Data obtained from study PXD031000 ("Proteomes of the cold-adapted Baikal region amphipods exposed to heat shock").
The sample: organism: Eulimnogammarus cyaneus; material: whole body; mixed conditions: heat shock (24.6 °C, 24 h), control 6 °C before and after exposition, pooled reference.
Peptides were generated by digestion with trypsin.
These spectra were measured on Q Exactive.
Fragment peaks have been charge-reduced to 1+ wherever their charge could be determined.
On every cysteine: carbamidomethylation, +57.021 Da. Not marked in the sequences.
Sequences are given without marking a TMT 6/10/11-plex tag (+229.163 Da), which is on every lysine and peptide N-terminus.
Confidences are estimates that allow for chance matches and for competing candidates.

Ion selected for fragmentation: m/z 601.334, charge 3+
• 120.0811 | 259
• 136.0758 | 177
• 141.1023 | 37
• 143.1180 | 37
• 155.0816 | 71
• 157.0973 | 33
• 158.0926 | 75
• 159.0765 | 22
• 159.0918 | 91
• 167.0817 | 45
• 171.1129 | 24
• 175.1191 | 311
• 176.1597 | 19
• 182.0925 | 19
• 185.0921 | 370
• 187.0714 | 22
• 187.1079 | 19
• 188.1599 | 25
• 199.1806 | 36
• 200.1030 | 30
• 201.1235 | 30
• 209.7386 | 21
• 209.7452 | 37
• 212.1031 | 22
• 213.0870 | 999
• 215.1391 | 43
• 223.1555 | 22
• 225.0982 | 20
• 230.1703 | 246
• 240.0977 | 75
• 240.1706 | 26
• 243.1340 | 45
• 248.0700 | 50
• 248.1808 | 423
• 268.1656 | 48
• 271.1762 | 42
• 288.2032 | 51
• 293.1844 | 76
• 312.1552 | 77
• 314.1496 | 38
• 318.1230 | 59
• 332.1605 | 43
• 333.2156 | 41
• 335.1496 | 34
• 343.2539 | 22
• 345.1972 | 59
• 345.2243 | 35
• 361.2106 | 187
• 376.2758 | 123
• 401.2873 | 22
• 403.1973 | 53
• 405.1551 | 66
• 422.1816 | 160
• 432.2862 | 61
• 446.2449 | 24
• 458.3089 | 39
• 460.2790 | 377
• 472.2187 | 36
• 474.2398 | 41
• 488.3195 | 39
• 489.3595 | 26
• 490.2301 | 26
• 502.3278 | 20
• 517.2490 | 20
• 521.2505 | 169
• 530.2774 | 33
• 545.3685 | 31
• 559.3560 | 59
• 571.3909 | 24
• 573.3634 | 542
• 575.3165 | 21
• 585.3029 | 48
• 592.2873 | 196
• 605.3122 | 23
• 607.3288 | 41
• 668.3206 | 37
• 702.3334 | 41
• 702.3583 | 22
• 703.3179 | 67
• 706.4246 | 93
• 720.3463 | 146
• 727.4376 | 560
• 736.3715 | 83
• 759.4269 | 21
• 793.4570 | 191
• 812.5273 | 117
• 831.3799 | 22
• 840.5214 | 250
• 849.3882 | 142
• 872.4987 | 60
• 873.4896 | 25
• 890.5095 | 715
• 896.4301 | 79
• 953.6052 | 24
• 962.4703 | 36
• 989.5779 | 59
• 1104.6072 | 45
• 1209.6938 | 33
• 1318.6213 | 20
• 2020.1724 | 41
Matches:
1) MVLPGLLEQAVSCR	0.99
Modifications: only the fixed ones; Elemental formula: C75[13C]4H137N20[15N]O22S2; Explained intensity: 41%; Cleavages seen: 12 of 13; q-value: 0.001; Precursor neutral mass: 1800.980 Da; Stretches of unproven order: P4-G5
Labelled peaks:
y1: 175.12
y2: 335.15
y3: 422.18
y4: 521.25
y5: 592.29
y6: 720.35
y7: 849.39
y8: 962.47
b1: 361.21
b2: 460.28
b3: 573.36
b5: 727.44
b6: 840.52
b7: 953.61
y1-NH3: 158.09
y2-NH3: 318.12
y3-NH3: 405.16
y6-H2O: 702.33
y6-NH3: 703.32
y7-H2O: 831.38
a1: 333.22
a2: 432.29
a3: 545.37
a6: 812.53
int. LPG: 268.17
tag ion: 230.17